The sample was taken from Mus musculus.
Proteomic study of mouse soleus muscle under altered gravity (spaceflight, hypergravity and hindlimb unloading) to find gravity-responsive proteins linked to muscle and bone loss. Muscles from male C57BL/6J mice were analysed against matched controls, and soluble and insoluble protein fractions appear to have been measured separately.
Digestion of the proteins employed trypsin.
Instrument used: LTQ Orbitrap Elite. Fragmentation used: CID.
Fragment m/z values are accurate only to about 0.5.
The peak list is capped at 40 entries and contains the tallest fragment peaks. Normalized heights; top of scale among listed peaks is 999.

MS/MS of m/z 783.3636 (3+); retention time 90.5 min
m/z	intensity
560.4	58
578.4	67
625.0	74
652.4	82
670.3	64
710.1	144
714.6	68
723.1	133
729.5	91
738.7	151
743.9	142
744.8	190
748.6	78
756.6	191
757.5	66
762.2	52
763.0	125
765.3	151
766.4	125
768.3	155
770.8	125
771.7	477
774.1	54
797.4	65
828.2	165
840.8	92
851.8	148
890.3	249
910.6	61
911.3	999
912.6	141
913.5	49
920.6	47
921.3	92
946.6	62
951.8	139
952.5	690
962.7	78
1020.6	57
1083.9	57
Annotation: b10^2 560.4 | b11^2 625.0 | b13-18^2 710.1 | y13^2 714.6 | y6 756.6 | y6+i 757.5 | y8 912.6 | y8+i 913.5 | b8 or b17^2 921.3 | b18-18^2 962.7 | b9 1020.6
Putative peptide: [Carbamidomethyl]-WGEAGAEYVVESTGVFTTMEK
Posterior probability: 0.35
Competing matches: nothing close
Neutral mass: 2347.069 Da